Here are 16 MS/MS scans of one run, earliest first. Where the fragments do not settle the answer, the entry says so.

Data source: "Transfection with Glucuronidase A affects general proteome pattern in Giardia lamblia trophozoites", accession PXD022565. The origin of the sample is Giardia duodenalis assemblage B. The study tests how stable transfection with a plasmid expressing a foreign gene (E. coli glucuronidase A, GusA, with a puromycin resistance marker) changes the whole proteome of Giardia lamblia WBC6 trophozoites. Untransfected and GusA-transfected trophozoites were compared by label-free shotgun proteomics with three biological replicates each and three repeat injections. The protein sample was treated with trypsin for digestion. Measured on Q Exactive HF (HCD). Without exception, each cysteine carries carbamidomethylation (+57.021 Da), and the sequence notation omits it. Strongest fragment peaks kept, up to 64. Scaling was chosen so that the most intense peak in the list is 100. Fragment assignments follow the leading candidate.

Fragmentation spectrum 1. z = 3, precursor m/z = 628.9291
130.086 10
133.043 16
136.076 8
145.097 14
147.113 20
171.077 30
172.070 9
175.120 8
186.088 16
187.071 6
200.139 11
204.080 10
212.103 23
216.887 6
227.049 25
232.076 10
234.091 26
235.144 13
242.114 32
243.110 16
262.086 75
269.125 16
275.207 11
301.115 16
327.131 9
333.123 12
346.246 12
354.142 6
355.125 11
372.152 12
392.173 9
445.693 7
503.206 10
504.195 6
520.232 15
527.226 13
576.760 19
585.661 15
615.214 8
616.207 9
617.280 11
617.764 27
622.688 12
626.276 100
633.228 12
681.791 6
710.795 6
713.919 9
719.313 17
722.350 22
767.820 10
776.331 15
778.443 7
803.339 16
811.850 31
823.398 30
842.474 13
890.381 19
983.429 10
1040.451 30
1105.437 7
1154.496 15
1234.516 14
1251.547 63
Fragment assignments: y1 +K 147.113, y2 +K 275.207, y3 +A 346.246, y6 +SCE 722.350, y7 +T 823.398, y8 +C 983.429, y9 +G 1040.451, y10 +N 1154.496, y11 +P 1251.547, y11^2+ 626.276, y13^2+ +GE 719.313, y14^2+ +N 776.331, y15^2+ +A 811.850, b2 +TC 262.086, b3 +A 333.123, b6 +NGE 633.228, y1-17 130.086, y11-17 1234.516, y11-17^2+ 617.764, y12-18^2+ 681.791, y13-17^2+ 710.795, y14-17^2+ 767.820, y15-17^2+ 803.339, b6-18 615.214, b6-17 616.207, a2 234.091, int. NG 172.070, int. AN 186.088, int. GE 187.071, int. AK 200.139, int. CA-28 204.080, int. PN 212.103, int. CA 232.076, int. ANG 243.110, int. PNG 269.125, int. NGE 301.115, int. ANGE 372.152, immonium C(cam) 133.043
Leading candidate: TCANGEPNGCTSCEAKK at M+1 (99%)
Modifications: only the fixed ones; Elemental formula: C71H118N24O30S3; Bonds covered: 12 of 16; Precursor neutral mass: 1883.765 Da (M+1 peak)

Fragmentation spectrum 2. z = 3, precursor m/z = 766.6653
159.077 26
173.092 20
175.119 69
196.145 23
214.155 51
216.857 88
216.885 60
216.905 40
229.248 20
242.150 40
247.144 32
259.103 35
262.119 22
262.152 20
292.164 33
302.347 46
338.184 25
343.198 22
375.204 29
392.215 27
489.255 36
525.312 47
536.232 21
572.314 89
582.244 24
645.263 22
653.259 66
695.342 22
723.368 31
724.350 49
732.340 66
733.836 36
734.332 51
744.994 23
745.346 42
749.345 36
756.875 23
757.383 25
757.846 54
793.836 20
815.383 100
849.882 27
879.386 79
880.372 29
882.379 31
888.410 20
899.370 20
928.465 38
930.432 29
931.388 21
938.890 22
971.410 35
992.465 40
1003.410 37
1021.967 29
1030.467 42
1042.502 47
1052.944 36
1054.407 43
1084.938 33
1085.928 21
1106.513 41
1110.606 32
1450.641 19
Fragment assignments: y1 +R 175.119, y2 +S 262.152, y5 +PNV 572.314, y6 +C 732.340, y7 +M[Oxidation] 879.386, y8 +I 992.465, y9 +N 1106.513, y13^2+ 757.846, y16^2+ +DSC 938.890, y17^2+ +E 1003.410, y18^2+ +Y 1084.938, b2 +KY 292.164, b4 +ED 536.232, b9 1054.407, b11^2+ +HN 653.259, y7-64 815.383, y8-64 928.465, y9-64 1042.502, y13-17^2+ 749.345, y17-64^2+ 971.410, b18-18^2+ 1052.944, parent-64^3+ 744.994
Leading candidate: KYEDSCPSSHNIM[Oxidation]CPNVSR at M+1 (99%)
Modifications: oxidation on M13; Elemental formula: C92H145N29O34S3; Bonds covered: 13 of 18; Precursor neutral mass: 2296.974 Da (M+1 peak)

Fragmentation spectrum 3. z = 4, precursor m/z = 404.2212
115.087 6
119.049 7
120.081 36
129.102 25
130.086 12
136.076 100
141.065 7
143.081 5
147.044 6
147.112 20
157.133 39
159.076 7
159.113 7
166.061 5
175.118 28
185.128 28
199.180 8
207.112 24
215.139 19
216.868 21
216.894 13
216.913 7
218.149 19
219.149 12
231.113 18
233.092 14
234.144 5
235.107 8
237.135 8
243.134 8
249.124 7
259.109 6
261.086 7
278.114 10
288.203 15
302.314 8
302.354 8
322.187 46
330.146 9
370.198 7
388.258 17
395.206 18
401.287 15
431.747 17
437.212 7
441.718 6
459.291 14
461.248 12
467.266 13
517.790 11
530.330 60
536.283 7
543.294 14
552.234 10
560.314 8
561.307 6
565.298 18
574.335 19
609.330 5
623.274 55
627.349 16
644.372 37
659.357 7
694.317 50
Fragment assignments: y1 +R 175.118, y2 +F 322.187, y7^2+ 431.747, y8^2+ +A 467.266, y9^2+ +T 517.790, y10^2+ +S 561.307, b2 +VH 237.135, b4 +GT 395.206, y5-17 659.357, immonium F 120.081
Leading candidate: VHGTPSTASVTRPFR at M+1 (99%)
Modifications: none; Elemental formula: C70H113N23O21; Bonds covered: 8 of 14; Precursor neutral mass: 1612.856 Da (M+1 peak)

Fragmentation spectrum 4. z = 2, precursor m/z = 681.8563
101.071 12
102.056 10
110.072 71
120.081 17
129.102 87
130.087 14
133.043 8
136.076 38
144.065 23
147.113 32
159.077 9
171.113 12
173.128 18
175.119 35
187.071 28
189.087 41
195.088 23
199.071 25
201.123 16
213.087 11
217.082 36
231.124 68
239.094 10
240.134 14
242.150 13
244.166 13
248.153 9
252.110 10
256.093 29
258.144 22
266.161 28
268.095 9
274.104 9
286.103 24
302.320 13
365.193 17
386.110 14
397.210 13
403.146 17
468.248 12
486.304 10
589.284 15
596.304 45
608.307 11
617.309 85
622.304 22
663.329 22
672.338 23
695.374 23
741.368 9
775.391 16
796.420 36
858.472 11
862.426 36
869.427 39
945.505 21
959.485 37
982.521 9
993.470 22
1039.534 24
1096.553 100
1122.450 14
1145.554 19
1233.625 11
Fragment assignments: y1 +R 175.119, y6 741.368, y8 +GA 869.427, y10 +GI 1039.534, y11 +G 1096.553, y12^2+ +H 617.309, b2 +KH 266.161, b2-18 248.153, int. IGA 242.150, int. HGG 252.110, int. HGGI 365.193, immonium H 110.072, immonium F 120.081, immonium Y 136.076
Leading candidate: KHGGIGAYANFAR at M+1 (99%)
Modifications: none; Elemental formula: C61H92N20O16; Bonds covered: 6 of 12; Precursor neutral mass: 1361.698 Da (M+1 peak)

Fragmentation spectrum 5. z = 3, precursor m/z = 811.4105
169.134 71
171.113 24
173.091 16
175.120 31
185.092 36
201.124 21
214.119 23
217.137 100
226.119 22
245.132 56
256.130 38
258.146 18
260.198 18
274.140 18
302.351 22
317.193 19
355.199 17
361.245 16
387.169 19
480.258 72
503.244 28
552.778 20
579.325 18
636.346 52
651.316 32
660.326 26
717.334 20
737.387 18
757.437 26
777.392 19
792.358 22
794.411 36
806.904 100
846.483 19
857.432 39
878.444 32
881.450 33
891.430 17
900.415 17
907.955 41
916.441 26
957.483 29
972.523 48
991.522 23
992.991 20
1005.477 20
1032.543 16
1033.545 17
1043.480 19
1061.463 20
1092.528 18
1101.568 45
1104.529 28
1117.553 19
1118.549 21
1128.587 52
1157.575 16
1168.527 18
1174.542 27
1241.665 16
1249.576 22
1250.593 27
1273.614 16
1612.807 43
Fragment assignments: y2 +LK 260.198, y3 +T 361.245, y7 777.392, y8 +T 878.444, y9 +L 991.522, y10 +H 1128.587, y11 +I 1241.665, y14 +PNC 1612.807, y14^2+ 806.904, y15^2+ +T 857.432, y16^2+ +T 907.955, y17^2+ +V 957.483, y18^2+ +A 992.991, b2 +IM 245.132, a2 217.137, int. TTA-18 256.130, int. TTA 274.140
Leading candidate: IMTTAVTTPNCIHLTSVDDTLK at M+1 (99%)
Modifications: only the fixed ones; Elemental formula: C103H175N27O36S2; Bonds covered: 13 of 21; Precursor neutral mass: 2431.210 Da (M+1 peak)

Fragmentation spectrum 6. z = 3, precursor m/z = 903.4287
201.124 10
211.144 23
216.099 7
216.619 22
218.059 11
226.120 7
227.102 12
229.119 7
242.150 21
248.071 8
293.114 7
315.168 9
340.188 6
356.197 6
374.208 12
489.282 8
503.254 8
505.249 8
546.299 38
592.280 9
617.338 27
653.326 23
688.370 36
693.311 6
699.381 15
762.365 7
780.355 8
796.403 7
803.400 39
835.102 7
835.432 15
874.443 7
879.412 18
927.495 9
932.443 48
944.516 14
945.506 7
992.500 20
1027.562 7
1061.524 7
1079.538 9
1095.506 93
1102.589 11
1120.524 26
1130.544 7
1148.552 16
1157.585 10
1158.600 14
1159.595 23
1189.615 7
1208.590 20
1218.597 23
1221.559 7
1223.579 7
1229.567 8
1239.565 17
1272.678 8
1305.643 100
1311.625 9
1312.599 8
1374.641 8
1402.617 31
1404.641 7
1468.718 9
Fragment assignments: y4 489.282, y5 +G 546.299, y6 +A 617.338, y7 +A 688.370, y8 +D 803.400, y9 +E 932.443, y10 +Y 1095.506, y11 +I 1208.590, y12 +P 1305.643, y12^2+ 653.326, y13 +Y 1468.718, b2 +GC 218.059, b7 693.311, b8 +S 780.355, b9 +V 879.412, b10 +I 992.500, b11 +S 1079.538, b12 +C 1239.565, b13 +Y 1402.617, b11-18 1061.524, b12-18 1221.559, int. IS 201.124, int. PI 211.144, int. AGS 216.099, int. SC 248.071, int. YE 293.114, int. SLN 315.168, int. YPI 374.208, int. PIYE 503.254
Leading candidate: GCVAPHASVISCYPIYEDAAGSLNR at M+1 (99%)
Modifications: only the fixed ones; Elemental formula: C116H179N33O38S2; Bonds covered: 16 of 24; Precursor neutral mass: 2707.264 Da (M+1 peak)

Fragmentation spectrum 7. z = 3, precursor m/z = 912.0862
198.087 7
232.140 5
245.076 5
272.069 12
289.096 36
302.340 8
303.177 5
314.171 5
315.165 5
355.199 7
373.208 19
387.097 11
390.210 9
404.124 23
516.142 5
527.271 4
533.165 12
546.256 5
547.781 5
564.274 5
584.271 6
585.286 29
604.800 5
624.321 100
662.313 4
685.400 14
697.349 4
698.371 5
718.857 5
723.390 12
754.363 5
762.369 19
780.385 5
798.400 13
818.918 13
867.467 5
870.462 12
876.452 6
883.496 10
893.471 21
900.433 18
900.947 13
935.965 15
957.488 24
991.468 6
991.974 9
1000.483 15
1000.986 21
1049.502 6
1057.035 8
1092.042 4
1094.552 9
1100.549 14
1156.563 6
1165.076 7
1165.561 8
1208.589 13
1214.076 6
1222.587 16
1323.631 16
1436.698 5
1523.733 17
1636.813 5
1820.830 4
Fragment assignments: y2 +GR 232.140, y3 +A 303.177, y4 +S 390.210, y5 +H 527.271, y6 +P 624.321, y7 +V 723.390, y8 +F 870.462, y9 +S 957.488, y10 +H 1094.552, y10^2+ 547.781, y11 +N 1208.589, y11^2+ 604.800, y12 +D 1323.631, y12^2+ 662.313, y13 +I 1436.698, y13^2+ 718.857, y14 +S 1523.733, y14^2+ 762.369, y15 +I 1636.813, y15^2+ 818.918, y16^2+ +Y 900.433, y17^2+ +A 935.965, y18^2+ +E 1000.483, y19^2+ +L 1057.035, y20^2+ +S 1100.549, y21^2+ +E 1165.076, y22^2+ +D 1222.587, b2 +CQ 289.096, b3 +D 404.124, b4 +E 533.165, y18-18^2+ 991.468, y18-17^2+ 991.974, y20-17^2+ 1092.042, y21-17^2+ 1156.563, y22-17^2+ 1214.076, b2-17 272.069, b3-17 387.097, b4-17 516.142, int. DE 245.076, int. LEA 314.171, y18^2+ M+1 1000.986
Leading candidate: CQDESLEAYISIDNHSFVPHSAGR at M+2 (99%)
Modifications: only the fixed ones; Elemental formula: C116H174N34O41S; Bonds covered: 21 of 23; Precursor neutral mass: 2733.237 Da (M+2 peak)

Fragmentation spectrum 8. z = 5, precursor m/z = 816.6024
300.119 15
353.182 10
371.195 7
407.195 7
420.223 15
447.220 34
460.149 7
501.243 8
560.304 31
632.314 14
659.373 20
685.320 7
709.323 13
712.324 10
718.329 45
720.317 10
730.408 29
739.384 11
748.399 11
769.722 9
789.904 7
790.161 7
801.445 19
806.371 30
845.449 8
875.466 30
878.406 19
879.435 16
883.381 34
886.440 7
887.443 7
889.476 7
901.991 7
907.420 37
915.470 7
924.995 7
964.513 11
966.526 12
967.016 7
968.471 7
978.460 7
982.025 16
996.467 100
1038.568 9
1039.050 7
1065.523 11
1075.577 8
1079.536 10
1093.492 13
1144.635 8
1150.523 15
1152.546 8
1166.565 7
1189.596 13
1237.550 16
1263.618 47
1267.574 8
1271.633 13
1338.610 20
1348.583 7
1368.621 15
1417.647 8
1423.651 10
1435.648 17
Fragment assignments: y4 447.220, y5 +L 560.304, y6 +V 659.373, y7 +A 730.408, y8 +A 801.445, y9 +Y 964.513, y10 +D 1079.536, y11 +S 1166.565, y12 +P 1263.618, y12^2+ 632.314, y13 +C 1423.651, y13^2+ 712.324, b4 420.223, b16^2+ 845.449, b17^2+ +L 901.991, b18^2+ +E 966.526, b21^3+ +TNC 769.722, b22^2+ +A 1189.596, int. PSD 300.119, int. CPSD 460.149
Leading candidate: AGKYPNKPGKYPSTSLLETNCAYLCPSDYAAVLGNEK at M+2 (90%)
Modifications: only the fixed ones; Elemental formula: C180H278N46O58S2; Bonds covered: 16 of 36; Precursor neutral mass: 4077.976 Da (M+2 peak)

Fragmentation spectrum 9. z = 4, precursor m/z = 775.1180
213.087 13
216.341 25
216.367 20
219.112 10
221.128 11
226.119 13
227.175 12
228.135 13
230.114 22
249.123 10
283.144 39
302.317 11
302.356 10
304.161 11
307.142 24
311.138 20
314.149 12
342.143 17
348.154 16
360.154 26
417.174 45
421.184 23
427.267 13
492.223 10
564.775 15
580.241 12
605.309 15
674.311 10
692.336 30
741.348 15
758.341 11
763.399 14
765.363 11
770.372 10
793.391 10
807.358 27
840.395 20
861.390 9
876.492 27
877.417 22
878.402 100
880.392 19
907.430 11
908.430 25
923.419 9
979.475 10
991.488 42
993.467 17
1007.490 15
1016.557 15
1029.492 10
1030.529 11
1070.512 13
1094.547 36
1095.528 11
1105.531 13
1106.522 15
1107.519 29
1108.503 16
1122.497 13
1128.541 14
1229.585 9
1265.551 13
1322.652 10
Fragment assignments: y2 +CK 307.142, y3 +N 421.184, y4 +A 492.223, y5 +L 605.309, y6 +S 692.336, y7 +D 807.358, y8 +A 878.402, y9 +I 991.488, y10 +H 1128.541, y10^2+ 564.775, y11 +T 1229.585, y15^2+ 793.391, y18^2+ +N[Deamidated]KE 979.475, b2 +QT 230.114, y8-17 861.390, b2-17 213.087, b3-17 360.154, b4-17 417.174, b5-17 580.241, b8-18 880.392, b9-18 993.467, b10-18 1122.497, int. TF-28 221.128, int. TF 249.123
Leading candidate: QTFGYETALEN[Deamidated]KEGEGLTHIADSLANCK (60%) / QTFGYETALENKEGEGLTHIADSLANCK at M+1 (30%)
A deamidated peptide is hard to tell from a heavier isotope of the unmodified one.
Precursor neutral mass: 3096.443 Da

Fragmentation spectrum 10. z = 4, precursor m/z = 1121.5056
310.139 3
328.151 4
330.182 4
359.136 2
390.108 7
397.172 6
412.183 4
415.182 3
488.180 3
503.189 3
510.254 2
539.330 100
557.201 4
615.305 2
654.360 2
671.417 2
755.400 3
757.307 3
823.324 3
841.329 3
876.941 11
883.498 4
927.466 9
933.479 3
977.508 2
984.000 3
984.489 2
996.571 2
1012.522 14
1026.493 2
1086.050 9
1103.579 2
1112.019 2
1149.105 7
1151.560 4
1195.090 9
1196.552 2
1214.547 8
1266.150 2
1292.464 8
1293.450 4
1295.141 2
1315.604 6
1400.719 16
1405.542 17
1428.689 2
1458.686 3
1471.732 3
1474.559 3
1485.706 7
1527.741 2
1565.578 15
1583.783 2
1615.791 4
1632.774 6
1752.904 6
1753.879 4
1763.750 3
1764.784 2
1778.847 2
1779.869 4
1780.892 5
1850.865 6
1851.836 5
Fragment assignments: y5 539.330, y6 +D 654.360, y7 +T 755.400, y8 +K 883.498, y9 +I 996.571, y16 1752.904, y16^2+ 876.941, y17^2+ +T 927.466, y18^2+ +I 984.000, y19^2+ +G 1012.522, y20^2+ +F 1086.050, y21^2+ +M 1151.560, y22^2+ +S 1195.090, y24^2+ +SI 1295.141, b3 +DNC 390.108, b4 +I 503.189, b11 1292.464, b12 +I 1405.542, b13 +C 1565.578, int. DPP 310.139, int. PTE 328.151, int. CPT 359.136, int. PTES 415.182, int. CPTE 488.180
Leading candidate: DNCIFCGHCGAICPTESISMFGITPESEENAIKTDPPAVR at M+2 (90%)
Modifications: only the fixed ones; Elemental formula: C188H294N52O65S5; Bonds covered: 18 of 39; Precursor neutral mass: 4481.993 Da (M+2 peak)

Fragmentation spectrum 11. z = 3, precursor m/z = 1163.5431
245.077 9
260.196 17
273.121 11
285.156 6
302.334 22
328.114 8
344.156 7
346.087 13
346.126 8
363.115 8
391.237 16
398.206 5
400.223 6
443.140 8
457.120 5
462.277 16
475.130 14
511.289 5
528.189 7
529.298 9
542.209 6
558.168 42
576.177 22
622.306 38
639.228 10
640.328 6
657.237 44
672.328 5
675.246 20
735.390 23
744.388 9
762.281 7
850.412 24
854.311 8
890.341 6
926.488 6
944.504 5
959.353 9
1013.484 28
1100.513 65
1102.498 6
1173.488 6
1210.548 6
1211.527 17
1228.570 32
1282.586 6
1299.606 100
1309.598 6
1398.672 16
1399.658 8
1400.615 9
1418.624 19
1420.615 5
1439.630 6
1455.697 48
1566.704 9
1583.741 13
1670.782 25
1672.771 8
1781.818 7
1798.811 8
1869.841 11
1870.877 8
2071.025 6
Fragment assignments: y2 +IK 260.196, y3 +M 391.237, y4 +A 462.277, y5 +C 622.306, y6 +I 735.390, y7 +D 850.412, y8 +Y 1013.484, y9 +S 1100.513, y10 +Q 1228.570, y11 +A 1299.606, y12 +V 1398.672, y13 +G 1455.697, y14 +Q 1583.741, y15 +S 1670.782, b3 +DDD 346.087, b4 +E 475.130, b5 +T 576.177, b6 +V 675.246, b7 +S 762.281, b8 +Q 890.341, b13 1418.624, y10-18 1210.548, y10-17 1211.527, y11-17 1282.586, y16-17 1781.818, b4-18 457.120, b5-18 558.168, b6-18 657.237, b9-18 959.353, b11-18 1173.488, b13-18 1400.615, b16-17 1672.771, int. DE 245.077, int. SQG 273.121, int. QGV 285.156, int. DET-18 328.114, int. QSQ 344.156, int. DET 346.126, int. CAM 363.115
Leading candidate: DDDETVSQSLTNLSLAQSQGVAQSYDICAMIK at M+1 (90%) / DDDETVSQSLTNLSLAQ[Deamidated]SQGVAQSYDICAMIK (10%)
A deamidated peptide is hard to tell from a heavier isotope of the unmodified one.
Modifications: only the fixed ones; Elemental formula: C144H235N39O57S2; Bonds covered: 21 of 31; Precursor neutral mass: 3487.607 Da (M+1 peak)

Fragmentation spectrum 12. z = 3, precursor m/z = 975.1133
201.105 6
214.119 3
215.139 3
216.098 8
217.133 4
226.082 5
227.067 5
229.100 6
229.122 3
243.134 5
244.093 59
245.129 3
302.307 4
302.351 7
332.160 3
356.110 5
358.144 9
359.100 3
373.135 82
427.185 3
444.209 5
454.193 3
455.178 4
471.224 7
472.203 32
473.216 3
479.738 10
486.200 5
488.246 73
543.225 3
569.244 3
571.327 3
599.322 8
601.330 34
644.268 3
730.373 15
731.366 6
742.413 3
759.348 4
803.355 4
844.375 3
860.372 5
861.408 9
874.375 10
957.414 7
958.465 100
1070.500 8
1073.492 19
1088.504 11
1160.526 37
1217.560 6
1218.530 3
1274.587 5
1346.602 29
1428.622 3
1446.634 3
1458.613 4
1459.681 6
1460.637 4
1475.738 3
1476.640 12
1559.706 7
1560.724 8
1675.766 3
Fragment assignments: y4 488.246, y5 +L 601.330, y6 +E 730.373, y7 +M 861.408, y8 +P 958.465, y8^2+ 479.738, y9 +D 1073.492, y10 +S 1160.526, y11 +W 1346.602, y12 +L 1459.681, y13 +T 1560.724, y14 +D 1675.766, b2 +NE 244.093, b3 +E 373.135, b4 +V 472.203, b7 +PFS 803.355, b8 +G 860.372, y4-17 471.224, b2-18 226.082, b2-17 227.067, b3-17 356.110, b4-18 454.193, b4-17 455.178, a2 216.098, a4 444.209, int. PM-28 201.105, int. TL 215.139, int. PF-28 217.133, int. PM 229.100, int. EL 243.134, int. PF 245.129, int. PFS 332.160, int. PME 358.144, int. WSDP 486.200
Leading candidate: NEEVPFSGP[Oxidation]ICDTLWSDPMELPTDR at M+2 (80%) / NEEVPFSGPICDTLW[Oxidation]SDPMELPTDR at M+2 (10%)
These differ only in where the modification sits.
Precursor neutral mass: 2922.318 Da (M+2 peak)

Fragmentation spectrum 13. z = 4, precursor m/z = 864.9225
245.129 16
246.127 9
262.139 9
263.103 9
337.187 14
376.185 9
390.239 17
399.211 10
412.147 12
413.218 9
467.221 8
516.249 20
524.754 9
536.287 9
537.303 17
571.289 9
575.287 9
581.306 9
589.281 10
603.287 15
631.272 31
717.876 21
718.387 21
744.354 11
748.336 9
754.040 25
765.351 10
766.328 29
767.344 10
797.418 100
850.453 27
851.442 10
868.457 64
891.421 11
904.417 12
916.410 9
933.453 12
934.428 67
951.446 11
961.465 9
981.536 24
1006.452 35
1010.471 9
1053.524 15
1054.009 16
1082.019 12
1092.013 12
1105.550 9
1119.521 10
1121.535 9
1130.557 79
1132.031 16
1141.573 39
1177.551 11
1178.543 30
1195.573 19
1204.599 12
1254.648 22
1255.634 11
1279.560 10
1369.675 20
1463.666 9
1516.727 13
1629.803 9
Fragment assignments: y2 +DK 262.139, y3 +K 390.239, y4 +F 537.303, y6 +PY 797.418, y6^2+ 399.211, y7 +A 868.457, y8 +I 981.536, y9 +C 1141.573, y9^2+ 571.289, y10 +I 1254.648, y11 +D 1369.675, y12 +F 1516.727, y13 +L 1629.803, y17^2+ 1053.524, y18^2+ +G 1082.019, y19^2+ +P 1130.557, y19^3+ 754.040, b10 951.446, b11^2+ +P 524.754, b12 +F 1195.573, y7-18 850.453, y7-17 851.442, y19-18^2+ 1121.535, b4-18 412.147, b8-18 765.351, b8-17 766.328, b10-18 933.453, b10-17 934.428, b10-18^2+ 467.221, b11-17^2+ 516.249, b12-18 1177.551, b12-17 1178.543, b12-18^2+ 589.281, b18-18^2+ 904.417, b19-17^2+ 961.465, b21-18^2+ 1092.013, int. PF 245.129, int. FD 263.103, int. PAPA 337.187, int. DLF 376.185, int. PAPF 413.218, int. PYFK 536.287, int. PAPAPF 581.306, int. PGPTYD 631.272
Leading candidate: QGEDGKPAPAPFPGPTYDLFDICIAPYFKDK at M+2 (99%)
Modifications: only the fixed ones; Elemental formula: C161H232N36O47S; Bonds covered: 16 of 30; Precursor neutral mass: 3455.661 Da (M+2 peak)

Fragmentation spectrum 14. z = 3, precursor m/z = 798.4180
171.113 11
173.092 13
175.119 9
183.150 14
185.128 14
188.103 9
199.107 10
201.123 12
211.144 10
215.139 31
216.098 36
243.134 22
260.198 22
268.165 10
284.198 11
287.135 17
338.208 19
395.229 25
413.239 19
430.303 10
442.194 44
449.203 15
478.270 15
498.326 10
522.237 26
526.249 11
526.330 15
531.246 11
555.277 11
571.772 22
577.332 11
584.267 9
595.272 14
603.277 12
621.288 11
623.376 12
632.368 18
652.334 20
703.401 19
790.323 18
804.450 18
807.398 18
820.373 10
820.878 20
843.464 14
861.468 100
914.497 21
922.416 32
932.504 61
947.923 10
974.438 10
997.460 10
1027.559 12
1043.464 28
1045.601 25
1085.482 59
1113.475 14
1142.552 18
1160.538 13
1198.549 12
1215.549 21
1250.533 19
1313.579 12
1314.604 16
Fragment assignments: y2 +IK 260.198, b2 +EL 243.134, b4 +LG 413.239, b5 +L 526.330, b6 +P 623.376, b3-18 338.208, b4-18 395.229, b10-17 1045.601, a2 215.139, a5 498.326
Leading candidate: ELLGLPLPTQDIYDDNVSM[Oxidation]IK at M+3 (35%) / ELLGLPLP[Oxidation]TQDIYDDNVSMIK at M+3 (15%) / anything else (50%)
These differ only in where the modification sits.
Precursor neutral mass: 2392.232 Da (M+3 peak)

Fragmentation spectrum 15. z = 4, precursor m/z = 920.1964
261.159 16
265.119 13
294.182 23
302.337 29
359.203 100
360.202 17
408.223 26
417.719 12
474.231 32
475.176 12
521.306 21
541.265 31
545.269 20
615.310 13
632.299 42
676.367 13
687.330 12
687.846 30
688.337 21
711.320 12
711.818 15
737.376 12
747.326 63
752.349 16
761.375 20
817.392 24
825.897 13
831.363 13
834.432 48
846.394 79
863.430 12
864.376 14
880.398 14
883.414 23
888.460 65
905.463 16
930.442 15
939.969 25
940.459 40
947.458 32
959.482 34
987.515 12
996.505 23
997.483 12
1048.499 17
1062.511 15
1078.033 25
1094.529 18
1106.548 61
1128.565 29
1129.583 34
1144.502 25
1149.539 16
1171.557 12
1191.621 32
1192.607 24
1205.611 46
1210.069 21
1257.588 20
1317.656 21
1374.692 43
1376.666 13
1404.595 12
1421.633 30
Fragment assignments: y2 +FK 294.182, y3 +N 408.223, y4 +I 521.306, y4^2+ 261.159, y6 +TD 737.376, y7 +P 834.432, y7^2+ 417.719, y8 +A 905.463, y10 +DE 1149.539, y12 +PK 1374.692, y12^2+ 687.846, y13^2+ +F 761.375, y14^2+ +E 825.897, y15^2+ +D 883.414, y16^2+ +L 939.969, y17^2+ +L 996.505, y18^2+ +Y 1078.033, y19^2+ +T 1128.565, y20^2+ +Y 1210.069, y27^3+ 1094.529, y30^3+ +GSS 1171.557, b10 1144.502, b11 +I 1257.588, y8-17 888.460, y14-17^2+ 817.392, y17-18^2+ 987.515, b13-18^2+ 752.349, int. IYTY 541.265
Leading candidate: YGSSPWEHVTIYTYLLDEFPKDEAPTDINFK at M+2 (99%)
Modifications: none; Elemental formula: C172H243N37O53; Bonds covered: 19 of 30; Precursor neutral mass: 3676.756 Da (M+2 peak)

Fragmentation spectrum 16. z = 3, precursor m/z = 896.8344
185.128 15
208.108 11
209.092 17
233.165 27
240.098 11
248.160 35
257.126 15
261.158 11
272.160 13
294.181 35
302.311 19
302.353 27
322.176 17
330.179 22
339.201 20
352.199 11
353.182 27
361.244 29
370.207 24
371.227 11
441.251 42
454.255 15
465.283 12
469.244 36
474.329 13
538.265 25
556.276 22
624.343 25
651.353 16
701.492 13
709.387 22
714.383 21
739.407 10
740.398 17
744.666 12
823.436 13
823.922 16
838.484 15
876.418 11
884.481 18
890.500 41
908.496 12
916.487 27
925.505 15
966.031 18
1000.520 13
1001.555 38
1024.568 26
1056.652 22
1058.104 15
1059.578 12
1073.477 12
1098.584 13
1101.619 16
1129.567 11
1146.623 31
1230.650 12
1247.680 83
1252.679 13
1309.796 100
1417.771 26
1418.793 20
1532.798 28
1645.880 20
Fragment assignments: y2 +TK 248.160, y3 +L 361.244, y4 +I 474.329, y6 +KV 701.492, y10 1146.623, y11 +T 1247.680, y11^2+ 624.343, y13 +GI 1417.771, y13^2+ 709.387, y14 +D 1532.798, y15 +L 1645.880, y17^2+ +SV 916.487, y18^2+ +V 966.031, y19^2+ +A 1001.555, y20^2+ +I 1058.104, y21^2+ +S 1101.619, b3 +QPL 339.201, y11-17 1230.650, b2-18 208.108, b2-17 209.092, b3-17 322.176, b4-17 469.244, b5-17 556.276, b7-18 739.407, b7-17 740.398, b8-18 838.484, b9-18 925.505, b10-18 1024.568, b12-18 1252.679, b21-18^2+ 1098.584, parent-18^3+ 890.500, int. IA 185.128, int. LF-28 233.165, int. LF 261.158, int. SIA 272.160, int. SIAV 371.227
Leading candidate: QPLFSIAVSVLDGITSNEDKVILTK at M+1 (99%)
Modifications: none; Elemental formula: C121H203N29O39; Bonds covered: 15 of 24; Precursor neutral mass: 2687.481 Da (M+1 peak)